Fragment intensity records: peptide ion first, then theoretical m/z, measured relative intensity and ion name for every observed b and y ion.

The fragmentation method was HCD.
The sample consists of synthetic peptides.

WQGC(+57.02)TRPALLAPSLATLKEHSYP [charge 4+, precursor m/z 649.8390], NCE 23
116.071 , 31 y1
279.134 , 9 y2
315.145 , 28 b2
366.166 , 5 y3
479.222 , 4 b8^2
535.764 , 5 b9^2
627.824 , 16 b11^2
671.854 , 10 y12^2
707.372 , 7 y13^2
719.867 , 6 b13^2
742.396 , 5 y20^3
744.397 , 5 b20^3
761.404 , 100 y21^3
773.407 , 10 b21^3
776.409 , 6 b14^2
789.346 , 4 b6
804.090 , 21 y22^3
827.762 , 8 b22^3
873.446 , 8 y7
904.501 , 5 y17^2
974.494 , 5 y8
1254.641 , 6 b11

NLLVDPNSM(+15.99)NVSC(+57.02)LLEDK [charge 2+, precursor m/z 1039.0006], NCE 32
147.113 , 4 y1
228.134 , 62 b2
262.140 , 12 y2
341.218 , 100 b3
391.182 , 12 y3
440.287 , 11 b4
504.266 , 10 y4
555.314 , 6 b5
617.350 , 5 y5
761.847 , 41 y13^2
777.381 , 8 y6
819.361 , 6 y14^2
864.413 , 33 y7
925.437 , 3 y16^2
963.482 , 6 y8
1077.525 , 8 y9
1114.520 , 1 b10
1213.588 , 2 b11
1224.560 , 3 y10
1311.592 , 6 y11
1425.635 , 3 y12
1460.651 , 1 b13
1522.688 , 24 y13
1637.715 , 10 y14
1736.783 , 2 y15

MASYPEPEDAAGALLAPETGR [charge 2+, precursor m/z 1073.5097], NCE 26
290.117 , 10 b3
453.180 , 10 b4
559.283 , 65 y5
630.321 , 44 y6
734.376 , 40 y15^2
743.405 , 20 y7
847.423 , 100 y17^2
856.489 , 7 y8
928.955 , 34 y18^2
984.547 , 15 y10
1126.621 , 9 y12
1241.648 , 11 y13
1467.744 , 73 y15
1587.736 , 9 b16
1693.839 , 69 y17

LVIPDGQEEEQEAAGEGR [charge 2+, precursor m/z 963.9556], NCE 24
175.119 , 1 y1
213.160 , 27 b2
232.140 , 3 y2
326.244 , 7 b3
361.183 , 1 y3
418.204 , 5 y4
423.297 , 1 b4
489.242 , 4 y5
538.324 , 1 b5
560.279 , 4 y6
595.345 , 1 b6
689.321 , 2 y7
695.297 , 1 y13^2
723.404 , 1 b7
752.811 , 1 y14^2
801.337 , 100 y15^2
817.380 , 3 y8
852.446 , 1 b8
857.879 , 26 y16^2
946.422 , 4 y9
981.489 , 1 b9
1075.465 , 3 y10
1204.508 , 4 y11
1238.590 , 1 b11
1332.566 , 1 y12
1367.633 , 1 b12
1389.588 , 3 y13
1438.670 , 1 b13
1504.615 , 1 y14
1509.707 , 1 b14
1601.667 , 15 y15
1714.751 , 1 y16

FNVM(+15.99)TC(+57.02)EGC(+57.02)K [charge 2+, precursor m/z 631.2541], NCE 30
147.113 , 26 y1
262.119 , 100 b2
307.143 , 9 y2
361.187 , 21 b3
364.165 , 21 y3
493.208 , 8 y4
500.698 , 16 y8^2
653.238 , 18 y5
754.286 , 66 y6
901.321 , 57 y7
1000.390 , 44 y8
1114.433 , 13 y9

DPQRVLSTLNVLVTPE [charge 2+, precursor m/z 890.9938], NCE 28
148.060 , 3 y1
245.113 , 100 y2
346.161 , 47 y3
445.229 , 2 y4
497.247 , 2 b4
558.313 , 3 y5
562.807 , 17 b10^2
596.315 , 3 b5
612.341 , 41 b11^2
668.883 , 24 b12^2
709.399 , 6 b6
718.417 , 12 b13^2
768.941 , 17 b14^2
796.431 , 3 b7
897.479 , 5 b8
1010.563 , 8 b9
1124.606 , 6 b10
1223.674 , 16 b11
1336.758 , 13 b12
1435.827 , 30 b13
1536.874 , 31 b14

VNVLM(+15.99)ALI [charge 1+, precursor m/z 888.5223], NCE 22
214.119 , 2 b2
313.187 , 8 b3
426.271 , 7 b4
463.258 , 16 y4
573.307 , 27 b5
576.343 , 11 y5
644.344 , 59 b6
675.411 , 4 y6
757.428 , 100 b7
789.454 , 1 y7

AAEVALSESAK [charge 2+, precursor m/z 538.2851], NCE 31
143.081 , 60 b2
147.113 , 69 y1
218.150 , 15 y2
272.124 , 46 b3
305.182 , 13 y3
371.193 , 14 b4
434.225 , 21 y4
521.257 , 65 y5
634.341 , 38 y6
705.378 , 100 y7
804.446 , 49 y8
858.420 , 24 b9
933.489 , 35 y9

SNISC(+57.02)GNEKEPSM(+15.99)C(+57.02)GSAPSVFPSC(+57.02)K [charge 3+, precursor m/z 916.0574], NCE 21
202.082 , 37 b2
307.143 , 2 y2
315.166 , 21 b3
394.175 , 2 y3
402.198 , 15 b4
461.229 , 18 y8^2
491.228 , 49 y4
496.747 , 4 y9^2
562.229 , 4 b5
608.767 , 2 b11^2
619.250 , 2 b6
638.297 , 27 y5
648.789 , 5 y12^2
722.307 , 8 y13^2
725.800 , 8 b13^2
733.293 , 3 b7
737.365 , 2 y6
805.816 , 9 b14^2
814.349 , 44 y15^2
824.397 , 4 y7
834.327 , 6 b15^2
862.336 , 7 b8
877.843 , 12 b16^2
878.871 , 13 y16^2
913.361 , 48 b17^2
921.450 , 100 y8
942.918 , 13 y17^2
990.431 , 5 b9
992.487 , 17 y9
1005.404 , 2 b19^2
1007.439 , 10 y18^2
1054.938 , 10 b20^2
1064.461 , 5 y19^2
1079.519 , 9 y10
1092.972 , 26 y20^2
1119.474 , 27 b10
1128.472 , 20 b21^2
1136.541 , 13 y11
1172.987 , 23 y21^2
1216.503 , 56 y22^2
1216.526 , 56 b11
1220.514 , 1 b23^2
1273.045 , 4 y23^2
1296.571 , 11 y12
1303.558 , 4 b12
1450.594 , 4 b13
1627.691 , 1 y15
1754.678 , 1 b16
1825.715 , 4 b17

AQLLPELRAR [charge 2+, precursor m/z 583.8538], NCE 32
175.119 , 17 y1
200.103 , 100 b2
246.156 , 4 y2
313.187 , 99 b3
371.222 , 38 y6^2
402.257 , 2 y3
426.271 , 8 b4
427.764 , 18 y7^2
484.306 , 17 y8^2
496.798 , 1 b9^2
515.341 , 16 y4
548.335 , 12 y9^2
644.384 , 2 y5
652.366 , 2 b6
741.437 , 98 y6
854.521 , 14 y7
921.552 , 4 b8
967.605 , 17 y8
992.589 , 4 b9

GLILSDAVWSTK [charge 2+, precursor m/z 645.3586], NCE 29
147.113 , 2 y1
171.113 , 17 b2
248.160 , 4 y2
284.197 , 53 b3
335.193 , 15 y3
397.281 , 5 b4
447.222 , 1 y8^2
484.313 , 2 b5
503.764 , 1 y9^2
521.272 , 23 y4
560.306 , 1 y10^2
599.340 , 1 b6
620.340 , 8 y5
670.377 , 1 b7
691.377 , 12 y6
769.445 , 1 b8
806.404 , 23 y7
893.436 , 100 y8
955.525 , 1 b9
1006.520 , 75 y9
1119.604 , 13 y10

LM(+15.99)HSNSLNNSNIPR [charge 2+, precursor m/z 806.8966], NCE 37
175.119 , 13 y1
261.127 , 4 b2
272.172 , 57 y2
385.256 , 8 y3
398.186 , 10 b3
485.218 , 5 b4
499.299 , 6 y4
586.331 , 14 y5
676.837 , 29 y12^2
700.374 , 18 y6
814.417 , 33 y7
927.501 , 24 y8
1014.533 , 40 y9
1128.576 , 61 y10
1215.608 , 100 y11
1352.667 , 25 y12

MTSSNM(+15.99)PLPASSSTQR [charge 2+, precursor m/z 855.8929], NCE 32
175.119 , 3 y1
233.095 , 4 b2
303.178 , 1 y2
320.127 , 1 b3
404.225 , 2 y3
417.209 , 3 y8^2
473.751 , 1 y9^2
491.257 , 3 y4
521.202 , 2 b5
522.278 , 1 y10^2
578.289 , 5 y5
595.795 , 2 y11^2
665.321 , 9 y6
668.238 , 6 b6
736.358 , 4 y7
833.411 , 91 y8
878.375 , 2 b8
946.495 , 6 y9
1043.548 , 100 y10
1190.583 , 6 y11
1304.626 , 2 y12
1391.658 , 1 y13

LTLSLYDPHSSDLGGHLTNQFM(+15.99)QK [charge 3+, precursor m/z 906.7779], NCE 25
215.139 , 19 b2
415.255 , 9 b4
528.339 , 6 b5
695.351 , 9 y12^2
806.429 , 8 b7
908.426 , 8 y16^2
912.424 , 9 y7
956.952 , 100 y17^2
1014.466 , 34 y18^2
1025.508 , 6 y8
1095.997 , 58 y19^2
1152.539 , 8 y20^2
1196.055 , 28 y21^2
1252.597 , 19 y22^2